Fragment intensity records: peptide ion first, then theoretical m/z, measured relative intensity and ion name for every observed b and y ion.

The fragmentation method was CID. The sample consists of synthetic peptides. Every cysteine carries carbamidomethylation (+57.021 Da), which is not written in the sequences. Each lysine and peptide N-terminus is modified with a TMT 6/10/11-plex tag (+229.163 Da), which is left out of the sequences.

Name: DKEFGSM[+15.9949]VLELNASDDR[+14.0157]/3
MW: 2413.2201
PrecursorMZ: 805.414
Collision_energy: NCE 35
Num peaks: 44
304.162 44 y2
345.197 13 b1
346.154 2 y6++
351.731 2 b2++
402.696 6 y7++
416.252 16 b3++
419.188 2 y3
489.787 11 b4++
506.221 9 y4
518.297 9 b5++
523.759 1 y9++
561.813 17 b6++
577.258 12 y5
635.331 34 b7++
646.811 1 y11++
684.865 39 b8++
690.327 1 y12++
691.301 38 y6
702.455 2 b2
718.838 2 y13++
741.407 59 b9++
792.372 3 y14++
805.929 3 b10++
831.498 8 b3
862.471 34 b11++
919.492 27 b12++
933.427 44 y8
955.011 16 b13++
978.566 5 b4
998.527 4 b14++
1035.588 21 b5
1046.511 45 y9
1056.040 100 b15++
1113.554 42 b16++
1122.620 7 b6
1145.580 15 y10
1269.655 2 b7
1292.615 1 y11
1368.723 2 b8
1379.647 1 y12
1436.669 2 y13
1481.807 2 b9
1583.737 2 y14
1610.850 2 b10

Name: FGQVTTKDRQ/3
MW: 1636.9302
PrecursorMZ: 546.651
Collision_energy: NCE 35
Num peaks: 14
303.178 21 y2
377.239 3 b1
388.235 1 y4++
418.204 5 y3
434.260 2 b2
489.283 6 y6++
562.319 8 b3
602.846 1 y8++
610.874 21 b7++
631.357 8 y9++
661.387 5 b4
668.387 100 b8++
746.438 1 b9++
762.435 2 b5

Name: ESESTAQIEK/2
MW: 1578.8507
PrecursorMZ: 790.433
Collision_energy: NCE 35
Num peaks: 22
359.213 49 b1
376.276 90 y1
409.253 1 y5++
446.245 22 b2
503.293 1 y7++
505.318 77 y2
567.814 2 y8++
575.287 68 b3
611.330 1 y9++
618.402 55 y3
662.319 38 b4
746.461 93 y4
763.367 60 b5
817.498 54 y5
834.404 47 b6
918.546 40 y6
962.463 100 b7
1005.578 83 y7
1075.547 57 b8
1134.620 20 y8
1204.589 71 b9
1221.652 63 y9

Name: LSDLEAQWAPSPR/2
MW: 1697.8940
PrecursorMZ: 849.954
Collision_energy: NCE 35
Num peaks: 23
272.172 2 y2
343.254 13 b1
359.204 1 y3
430.286 7 b2
456.257 21 y4
527.294 19 y5
545.313 100 b3
658.397 10 b4
713.373 13 y6
787.440 36 b5
841.432 19 y7
858.477 7 b6
912.469 37 y8
986.536 28 b7
1041.511 14 y9
1154.595 98 y10
1172.615 19 b8
1243.652 37 b9
1269.622 11 y11
1340.705 1 b10
1356.654 36 y12
1427.737 3 b11
1524.790 4 b12

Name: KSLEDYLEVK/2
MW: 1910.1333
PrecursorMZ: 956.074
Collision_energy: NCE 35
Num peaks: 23
376.276 25 y1
475.344 31 y2
516.310 8 b5++
587.428 18 b1
597.842 4 b6++
604.387 13 y3
654.384 5 b7++
674.460 6 b2
717.471 8 y4
718.906 16 b8++
768.440 7 b9++
787.544 7 b3
880.534 87 y5
916.587 20 b4
995.561 17 y6
1031.614 100 b5
1124.604 7 y7
1194.677 10 b6
1237.688 6 y8
1307.761 18 b7
1324.720 23 y9
1436.804 41 b8
1535.872 30 b9

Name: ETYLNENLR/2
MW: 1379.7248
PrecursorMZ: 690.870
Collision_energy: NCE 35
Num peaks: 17
288.203 5 y2
323.169 3 y5++
359.213 52 b1
402.246 58 y3
460.260 30 b2
461.243 7 y7++
531.289 17 y4
623.324 73 b3
645.331 28 y5
736.408 82 b4
758.416 34 y6
850.451 58 b5
921.479 46 y7
979.493 95 b6
1022.527 100 y8
1093.536 68 b7
1206.620 54 b8

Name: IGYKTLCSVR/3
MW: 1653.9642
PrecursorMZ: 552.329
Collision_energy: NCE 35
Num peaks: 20
175.119 25 y1
274.187 3 y2
317.671 3 y5++
343.254 17 b1
361.219 5 y3
400.276 24 b2
460.802 31 b4++
511.326 36 b5++
521.250 19 y4
563.339 4 b3
567.868 30 b6++
628.355 8 y8++
634.334 18 y5
647.883 63 b7++
656.866 100 y9++
691.399 88 b8++
735.382 8 y6
740.934 73 b9++
1021.645 1 b5
1092.640 1 y7

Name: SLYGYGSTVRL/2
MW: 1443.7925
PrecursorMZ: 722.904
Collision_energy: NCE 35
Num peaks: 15
317.202 21 b1
430.286 26 b2
593.350 32 b3
632.373 16 y6
650.371 21 b4
657.356 100 b10++
795.436 5 y7
813.434 21 b5
852.457 37 y8
870.456 16 b6
957.488 16 b7
1015.521 42 y9
1058.536 16 b8
1128.605 21 y10
1157.604 11 b9

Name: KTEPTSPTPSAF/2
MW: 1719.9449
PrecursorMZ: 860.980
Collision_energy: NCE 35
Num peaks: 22
324.155 2 y3
421.208 41 y4
522.256 6 y5
551.829 19 b6++
587.428 12 b1
600.355 5 b7++
619.309 19 y6
650.879 100 b8++
688.476 9 b2
699.406 7 b9++
706.341 11 y7
742.922 65 b10++
778.440 95 b11++
807.388 3 y8
817.518 52 b3
904.441 19 y9
914.571 2 b4
1015.619 18 b5
1033.484 2 y10
1102.651 53 b6
1134.531 2 y11
1300.751 68 b8

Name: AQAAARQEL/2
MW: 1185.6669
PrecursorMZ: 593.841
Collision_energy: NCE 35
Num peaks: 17
273.156 6 y4++
301.207 13 b1
379.711 2 y7++
389.203 1 y3
399.743 38 b6++
429.266 15 b2
463.772 12 b7++
500.303 16 b3
528.293 100 b8++
545.304 6 y4
571.340 36 b4
616.341 6 y5
642.377 25 b5
687.378 8 y6
758.416 16 y7
798.478 7 b6
886.474 20 y8

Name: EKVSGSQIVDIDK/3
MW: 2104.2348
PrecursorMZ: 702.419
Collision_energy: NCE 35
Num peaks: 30
359.213 3 b1
376.276 31 y1
408.273 2 b3++
451.789 4 b4++
480.300 3 b5++
491.303 15 y2
523.816 8 b6++
573.832 15 y8++
587.845 72 b7++
604.387 32 y3
644.387 61 b8++
645.859 9 y10++
693.922 22 b9++
695.393 2 y11++
719.414 25 y4
751.435 100 b10++
807.977 13 b11++
815.539 2 b3
818.482 28 y5
865.490 53 b12++
874.022 2 y12++
931.566 7 y6
959.593 2 b5
1046.625 2 b6
1059.625 2 y7
1146.657 1 y8
1174.683 2 b7
1203.678 1 y9
1287.767 1 b8
1290.710 1 y10

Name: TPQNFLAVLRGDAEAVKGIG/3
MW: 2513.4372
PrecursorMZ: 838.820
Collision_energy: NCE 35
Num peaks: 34
331.218 8 b1
556.329 2 b3
603.403 9 y4
651.372 2 y11++
670.372 5 b4
685.411 8 b10++
702.471 4 y5
707.914 4 y12++
713.922 5 b11++
757.449 18 y13++
771.435 50 b12++
773.508 13 y6
792.967 8 y14++
806.954 5 b13++
817.441 10 b5
849.509 4 y15++
871.475 12 b14++
902.551 4 y7
906.994 4 b15++
923.043 5 y16++
930.525 4 b6
956.528 6 b16++
973.588 28 y8
980.065 7 y17++
1001.562 6 b7
1044.094 2 y18++
1088.615 2 y9
1092.621 100 y19++
1100.630 5 b8
1135.157 2 b17++
1145.636 9 y10
1163.668 2 b18++
1213.714 3 b9
1541.864 1 b12